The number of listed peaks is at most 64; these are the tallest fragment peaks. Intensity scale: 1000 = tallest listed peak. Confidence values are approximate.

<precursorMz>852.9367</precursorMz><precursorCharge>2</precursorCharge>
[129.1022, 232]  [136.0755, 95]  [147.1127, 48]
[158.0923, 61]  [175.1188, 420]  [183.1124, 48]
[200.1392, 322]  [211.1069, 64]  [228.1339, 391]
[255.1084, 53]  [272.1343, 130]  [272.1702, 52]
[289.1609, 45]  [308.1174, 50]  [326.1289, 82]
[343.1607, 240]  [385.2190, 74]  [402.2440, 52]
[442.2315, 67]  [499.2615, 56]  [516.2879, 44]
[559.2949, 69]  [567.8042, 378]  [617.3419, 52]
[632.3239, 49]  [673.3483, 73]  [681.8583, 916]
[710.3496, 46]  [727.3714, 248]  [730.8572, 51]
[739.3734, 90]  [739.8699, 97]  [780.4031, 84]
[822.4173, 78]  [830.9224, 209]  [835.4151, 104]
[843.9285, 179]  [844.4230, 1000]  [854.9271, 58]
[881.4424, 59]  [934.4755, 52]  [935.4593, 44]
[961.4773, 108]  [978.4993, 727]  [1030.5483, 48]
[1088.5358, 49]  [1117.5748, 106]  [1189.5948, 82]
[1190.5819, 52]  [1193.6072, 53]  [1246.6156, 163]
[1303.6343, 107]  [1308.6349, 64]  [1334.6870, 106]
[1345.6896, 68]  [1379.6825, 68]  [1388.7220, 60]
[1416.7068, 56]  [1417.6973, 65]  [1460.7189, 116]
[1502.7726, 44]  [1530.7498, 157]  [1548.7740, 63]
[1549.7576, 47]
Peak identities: immonium Y = 136.0755, y1-NH3+ = 158.0923, y1+ = 175.1188, a2+ = 200.1392, b2-NH3+ = 211.1069, b2+ = 228.1339, y2-NH3+ = 272.1343, y2+ = 289.1609, b3+ = 343.1607, y3-NH3+ = 385.2190, y3+ = 402.2440, y4-NH3+ = 499.2615, y4+ = 516.2879, y9-NH3++ = 559.2949, y9++ = 567.8042, y5+ = 617.3419, y11-NH3++ = 673.3483, y11++ = 681.8583, b6-NH3+ = 710.3496, b6+ = 727.3714, y12-NH3++ = 730.8572, y12++ = 739.3734, y12++ M+1 = 739.8699, y6+ = 780.4031, prec-H2O++ = 843.9285, prec-NH3++ = 844.4230, y7+ = 881.4424, y8-NH3+ = 961.4773, y8+ = 978.4993, b9+ = 1088.5358, y9-NH3+ = 1117.5748, b11+ = 1303.6343, y11-NH3+ = 1345.6896, a12+ = 1388.7220, b12+ = 1416.7068, y12-NH3+ = 1460.7189, b13+ = 1530.7498
Top hit: NLDIDRPTYTNLNR (high)
Mods: none; Elemental formula: C72H117N23O25; Precursor error: -0.1 ppm; Explained intensity: 77%; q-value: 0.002; Residues whose order the peaks leave open: N1-L2, I4-D5

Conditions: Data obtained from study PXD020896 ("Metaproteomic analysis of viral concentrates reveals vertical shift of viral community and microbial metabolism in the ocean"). Sample details: organism: marine metagenome; material: seawater viral concentrate; extract: exoproteins 10 kDa to 0.2 µm, TCA/acetone precipitated. Proteolysis was carried out with trypsin. The mass spectrometer used was Q Exactive, with HCD as the fragmentation method.